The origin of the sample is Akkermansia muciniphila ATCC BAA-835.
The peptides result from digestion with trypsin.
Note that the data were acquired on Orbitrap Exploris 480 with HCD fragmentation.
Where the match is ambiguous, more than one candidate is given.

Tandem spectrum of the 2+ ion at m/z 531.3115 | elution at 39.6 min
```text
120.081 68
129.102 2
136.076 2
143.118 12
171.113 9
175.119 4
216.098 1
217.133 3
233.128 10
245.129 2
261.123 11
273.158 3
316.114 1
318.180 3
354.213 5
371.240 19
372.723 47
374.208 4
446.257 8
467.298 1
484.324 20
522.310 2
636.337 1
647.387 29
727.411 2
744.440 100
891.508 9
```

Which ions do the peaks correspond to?
m/z 744.44: y6
m/z 120.08: imm. F
m/z 372.72: y6²⁺
m/z 647.39: y5
m/z 484.32: y4
m/z 371.24: y3
m/z 143.12: a2
m/z 261.12: PY internal
m/z 233.13: PY-CO internal
m/z 171.11: b2
m/z 891.51: y7
m/z 446.26: y7²⁺
m/z 354.21: y3-NH3
m/z 175.12: y1
m/z 374.21: PYL internal
m/z 217.13: FP-CO internal
m/z 318.18: b3
m/z 245.13: FP internal
m/z 727.41: y6-NH3
m/z 136.08: imm. Y
m/z 522.31: prec-H2O²⁺
m/z 467.30: y4-NH3

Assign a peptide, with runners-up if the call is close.
GLFPYLPVR (prob. 99%)

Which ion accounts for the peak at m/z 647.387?
mz=647.387; ion=y5; description=the last 5 residues (YLPVR), charge 1+